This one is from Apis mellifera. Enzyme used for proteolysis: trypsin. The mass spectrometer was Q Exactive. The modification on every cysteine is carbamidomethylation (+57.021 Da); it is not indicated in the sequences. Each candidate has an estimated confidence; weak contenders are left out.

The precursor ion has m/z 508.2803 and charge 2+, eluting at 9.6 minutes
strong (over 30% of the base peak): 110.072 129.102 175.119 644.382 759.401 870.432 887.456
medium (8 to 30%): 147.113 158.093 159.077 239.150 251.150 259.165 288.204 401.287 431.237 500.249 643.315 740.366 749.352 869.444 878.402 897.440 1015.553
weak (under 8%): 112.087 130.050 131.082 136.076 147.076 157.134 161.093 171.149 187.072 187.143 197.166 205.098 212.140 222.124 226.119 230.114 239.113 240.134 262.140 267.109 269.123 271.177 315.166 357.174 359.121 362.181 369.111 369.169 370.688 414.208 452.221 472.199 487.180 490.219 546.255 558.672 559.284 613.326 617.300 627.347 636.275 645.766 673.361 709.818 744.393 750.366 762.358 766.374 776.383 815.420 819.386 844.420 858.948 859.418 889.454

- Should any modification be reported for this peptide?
  No.

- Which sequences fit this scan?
  KQDNEIIR, 99%

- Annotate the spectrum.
  immonium R-NH3 = 112.087; y1-NH3 = 158.093; y1 = 175.119; b2-H2O = 239.150; b2-NH3 = 240.134; y2-NH3 = 271.177; y2 = 288.204; internal-DNE = 359.121; y3 = 401.287; internal-QDNE = 487.180; y5-NH3 = 627.347; y6 = 759.401; y7-H2O = 869.444; y7-NH3 = 870.432; y7 = 887.456; precursor = 1015.553

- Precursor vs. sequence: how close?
  We calculate m/z 508.2802, so the error is +0.2 ppm.

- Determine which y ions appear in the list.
  y1, y2, y3, y6 and y7.

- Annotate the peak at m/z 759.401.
  m/z 759.401 = y6; the last 6 residues (DNEIIR), charge 1+.